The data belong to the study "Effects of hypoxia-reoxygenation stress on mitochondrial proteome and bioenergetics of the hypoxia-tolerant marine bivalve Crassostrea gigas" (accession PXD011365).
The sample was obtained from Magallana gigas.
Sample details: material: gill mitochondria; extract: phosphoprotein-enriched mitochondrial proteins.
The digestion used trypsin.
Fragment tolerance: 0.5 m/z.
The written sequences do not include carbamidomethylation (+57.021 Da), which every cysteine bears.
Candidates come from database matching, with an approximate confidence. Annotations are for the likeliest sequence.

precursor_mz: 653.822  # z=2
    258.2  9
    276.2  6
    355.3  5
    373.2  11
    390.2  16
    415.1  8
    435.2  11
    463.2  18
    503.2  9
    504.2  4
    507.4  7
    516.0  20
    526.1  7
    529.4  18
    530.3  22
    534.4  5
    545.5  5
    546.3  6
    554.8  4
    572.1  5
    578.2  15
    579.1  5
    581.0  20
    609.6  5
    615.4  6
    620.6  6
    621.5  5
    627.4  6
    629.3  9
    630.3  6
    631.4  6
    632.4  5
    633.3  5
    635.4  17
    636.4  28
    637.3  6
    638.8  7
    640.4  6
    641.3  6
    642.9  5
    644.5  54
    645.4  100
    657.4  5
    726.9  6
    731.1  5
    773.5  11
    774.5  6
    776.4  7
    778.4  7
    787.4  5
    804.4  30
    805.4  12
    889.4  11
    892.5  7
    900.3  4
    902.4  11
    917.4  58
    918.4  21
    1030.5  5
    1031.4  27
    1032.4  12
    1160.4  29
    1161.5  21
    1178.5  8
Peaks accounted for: y2 +EK = 276.2, y3 +N = 390.2, y4 +L = 503.2, y6 +QF = 778.4, y7 +N = 892.5, b3 +REE = 415.1, b4 +N = 529.4, b5 +Q = 657.4, b6 +F = 804.4, b7 +L = 917.4, b8 +N = 1031.4, b9 +E = 1160.4, b9^2 = 581.0, y3-NH3 = 373.2, b5-NH3 = 640.4, b6-NH3 = 787.4, b7-NH3 = 900.3, a5 = 629.3, a6 = 776.4, a7 = 889.4, a2 or y2-H2O = 258.2, precursor-H2O^2 = 644.5, b6 M+1 = 805.4, b7 M+1 = 918.4, b8 M+1 = 1032.4, b9 M+1 = 1161.5
Hits:
  REENQFLNEK - 99%
Modifications: none | Molecular formula: C55H87N17O20 | Monoisotopic mass: 1305.6313 Da | Intensity explained: 51% | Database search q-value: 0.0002